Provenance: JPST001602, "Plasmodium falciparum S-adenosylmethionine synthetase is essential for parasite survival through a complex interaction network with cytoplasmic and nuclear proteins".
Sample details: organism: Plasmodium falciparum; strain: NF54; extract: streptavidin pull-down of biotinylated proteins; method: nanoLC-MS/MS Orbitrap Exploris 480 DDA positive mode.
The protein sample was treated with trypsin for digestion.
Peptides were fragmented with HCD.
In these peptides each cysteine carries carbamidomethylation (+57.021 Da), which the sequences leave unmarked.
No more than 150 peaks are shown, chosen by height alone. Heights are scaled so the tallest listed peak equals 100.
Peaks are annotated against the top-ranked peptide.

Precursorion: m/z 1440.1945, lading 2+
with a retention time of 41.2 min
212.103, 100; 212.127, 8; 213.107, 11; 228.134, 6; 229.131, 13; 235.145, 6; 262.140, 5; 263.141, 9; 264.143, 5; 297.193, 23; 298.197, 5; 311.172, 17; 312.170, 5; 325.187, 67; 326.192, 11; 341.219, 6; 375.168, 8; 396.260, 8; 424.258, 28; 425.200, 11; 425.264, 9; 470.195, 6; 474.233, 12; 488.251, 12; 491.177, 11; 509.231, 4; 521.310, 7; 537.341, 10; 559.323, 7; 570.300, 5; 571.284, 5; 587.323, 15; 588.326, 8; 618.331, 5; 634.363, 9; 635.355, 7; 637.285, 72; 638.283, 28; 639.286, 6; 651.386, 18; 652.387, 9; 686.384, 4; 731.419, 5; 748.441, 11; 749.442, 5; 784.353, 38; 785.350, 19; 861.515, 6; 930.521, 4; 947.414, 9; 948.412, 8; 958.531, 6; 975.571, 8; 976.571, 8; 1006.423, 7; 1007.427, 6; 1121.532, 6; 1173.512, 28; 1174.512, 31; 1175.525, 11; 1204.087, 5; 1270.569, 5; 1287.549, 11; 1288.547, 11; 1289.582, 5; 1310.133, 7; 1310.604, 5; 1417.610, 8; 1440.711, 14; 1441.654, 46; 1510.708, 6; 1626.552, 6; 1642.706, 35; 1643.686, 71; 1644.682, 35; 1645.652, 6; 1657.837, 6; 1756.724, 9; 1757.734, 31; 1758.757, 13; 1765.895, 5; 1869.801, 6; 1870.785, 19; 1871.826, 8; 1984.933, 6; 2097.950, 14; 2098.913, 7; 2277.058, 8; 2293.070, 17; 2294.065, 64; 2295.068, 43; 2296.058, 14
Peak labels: 262.140 [y2] | 425.200 [y3] | 637.285 [y5] | 784.353 [y6] | 947.414 [y7] | 1173.512 [y9] | 1287.549 [y10] | 1642.706 [y13] | 1756.724 [y14] | 1869.801 [y15] | 2293.070 [y19] | 263.141 [b2] | 474.233 [b4] | 587.323 [b5] | 570.300 [b5-NH3] | 235.145 [a2] | 559.323 [a5] | 311.172 [int(PVN)] | 325.187 [int(PNI)] | 341.219 [int(NLL)] | 375.168 [int(YPN)] | 424.258 [int(NIPV)] | 488.251 [int(YPNI)] | 491.177 [int(PDYD)] | 521.310 [int(PNIPV)] | 537.341 [int(PVNLL)] | 635.355 [int(PNIPVN)] | 651.386 [int(PVNLLN)] | 326.192 [int(PNI) iso1] | 425.264 [int(NIPV) iso1] | 588.326 [b5 iso1] | 638.283 [y5 iso1] | 639.286 [y5 iso2] | 652.387 [int(PVNLLN) iso1] | 785.350 [y6 iso1] | 948.412 [y7 iso1] | 1174.512 [y9 iso1] | 1175.525 [y9 iso2] | 1288.547 [y10 iso1]
Suggested sequence: VYPNIPVNLLNPEENPEYFPDYDK, probability 99%
PTMs: none; Calculated monoisotopic mass: 2878.3701 Da; Precursor error: +1.5 ppm; Cleavages seen: 13 of 23; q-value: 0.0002; Order taken from the database: V1-Y2, P3-N4, P6-L9, P12-E14, P16-E17, P20-D21, D23-K24